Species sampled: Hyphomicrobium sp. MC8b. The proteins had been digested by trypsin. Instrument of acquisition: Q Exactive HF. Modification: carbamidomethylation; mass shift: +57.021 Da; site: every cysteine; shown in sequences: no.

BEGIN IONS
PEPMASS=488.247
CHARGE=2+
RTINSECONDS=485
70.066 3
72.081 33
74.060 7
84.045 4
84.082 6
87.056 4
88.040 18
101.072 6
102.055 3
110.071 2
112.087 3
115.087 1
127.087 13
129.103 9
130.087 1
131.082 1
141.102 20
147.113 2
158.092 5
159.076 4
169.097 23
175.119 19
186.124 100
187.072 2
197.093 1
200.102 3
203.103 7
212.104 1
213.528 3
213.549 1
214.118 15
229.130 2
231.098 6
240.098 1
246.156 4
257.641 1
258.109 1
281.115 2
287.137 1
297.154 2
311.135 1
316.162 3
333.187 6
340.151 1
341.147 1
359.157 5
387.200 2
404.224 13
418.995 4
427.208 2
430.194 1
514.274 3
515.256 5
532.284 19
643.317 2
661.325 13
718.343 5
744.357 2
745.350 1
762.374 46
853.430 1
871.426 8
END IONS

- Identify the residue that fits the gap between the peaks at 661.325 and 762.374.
  That is a gap of 101.049, so it matches threonine (T) (residue mass 101.048).

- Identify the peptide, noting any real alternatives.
  NVTEQASAR
Probability: 0.99
Other contenders: nothing close

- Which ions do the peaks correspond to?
  186.12: a2
762.37: y7
72.08: imm V
175.12: y1
532.28: y5
214.12: b2
661.33: y6
404.22: y4
74.06: imm T
203.10: int TE-CO
333.19: y3
231.10: int TE
101.07: imm Q
359.16: int TEQ
515.26: y5-NH3
158.09: y1-NH3
159.08: int AS
246.16: y2
87.06: a1
84.05: imm E-H2O
102.06: imm E
112.09: imm R-NH3
316.16: y3-NH3
200.10: int QA
514.27: y5-H2O
387.20: y4-NH3
229.13: y2-NH3
297.15: b3-H2O
744.36: y7-H2O
430.19: int TEQA
240.10: int EQ-H2O
258.11: int EQ
257.64: y5-H2O++
287.14: int QAS
197.09: b2-NH3
131.08: int AS-CO
745.35: y7-NH3
341.15: int TEQ-H2O

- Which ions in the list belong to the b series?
  b2.

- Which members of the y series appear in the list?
  y1, y2, y3, y4, y5, y6 and y7.